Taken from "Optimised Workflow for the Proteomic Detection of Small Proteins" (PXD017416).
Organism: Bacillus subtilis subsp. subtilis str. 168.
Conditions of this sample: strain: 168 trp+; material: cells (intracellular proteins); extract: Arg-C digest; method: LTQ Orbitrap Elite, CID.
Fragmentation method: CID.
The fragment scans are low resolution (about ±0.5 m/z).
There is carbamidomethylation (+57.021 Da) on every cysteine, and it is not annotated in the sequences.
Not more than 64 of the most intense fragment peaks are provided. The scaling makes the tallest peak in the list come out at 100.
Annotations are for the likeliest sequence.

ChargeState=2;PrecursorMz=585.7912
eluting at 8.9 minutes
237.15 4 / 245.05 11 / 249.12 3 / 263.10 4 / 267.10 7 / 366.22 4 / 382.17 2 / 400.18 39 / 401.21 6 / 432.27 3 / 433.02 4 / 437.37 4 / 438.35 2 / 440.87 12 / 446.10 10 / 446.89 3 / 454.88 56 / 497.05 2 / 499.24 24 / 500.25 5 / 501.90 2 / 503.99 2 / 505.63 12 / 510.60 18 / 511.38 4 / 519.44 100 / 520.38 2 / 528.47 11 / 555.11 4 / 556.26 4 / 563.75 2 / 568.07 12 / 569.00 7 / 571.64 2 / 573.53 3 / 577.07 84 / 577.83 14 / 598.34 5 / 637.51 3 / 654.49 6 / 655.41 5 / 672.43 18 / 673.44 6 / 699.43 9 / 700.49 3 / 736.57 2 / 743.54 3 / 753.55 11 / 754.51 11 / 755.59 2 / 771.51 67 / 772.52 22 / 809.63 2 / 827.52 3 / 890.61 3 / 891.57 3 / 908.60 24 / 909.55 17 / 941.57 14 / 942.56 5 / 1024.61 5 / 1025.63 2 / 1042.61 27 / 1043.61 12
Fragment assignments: 263.10 (y2), 382.17 (y3-H2O), 400.18 (y3), 401.21 (y3 13C), 454.88 (b8^2), 499.24 (y4), 500.25 (y4 13C), 519.44 (b9^2), 577.07 (p-H2O^2), 598.34 (y5), 654.49 (b6-H2O), 672.43 (b6), 673.44 (b6 13C), 699.43 (y6), 700.49 (y6 13C), 743.54 (a7), 753.55 (b7-H2O), 754.51 (b7-NH3), 755.59 (b7-NH3 13C), 771.51 (b7), 772.52 (b7 13C), 827.52 (y7), 890.61 (b8-H2O), 891.57 (b8-NH3), 908.60 (b8), 909.55 (b8 13C), 941.57 (y8), 942.56 (y8 13C), 1024.61 (y9-H2O), 1025.63 (y9-H2O 13C), 1042.61 (y9), 1043.61 (y9 13C)
Putative peptide: KTNQTVVHED
ID confidence: high
Modifications: none; Formula: C48H79N15O19; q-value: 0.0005; Protein: Large ribosomal subunit protein uL30 (rpmD, P19947); Protein positions: 30-39; Measured neutral mass: 1169.568 Da; Peptide ends: one end was not made by the enzyme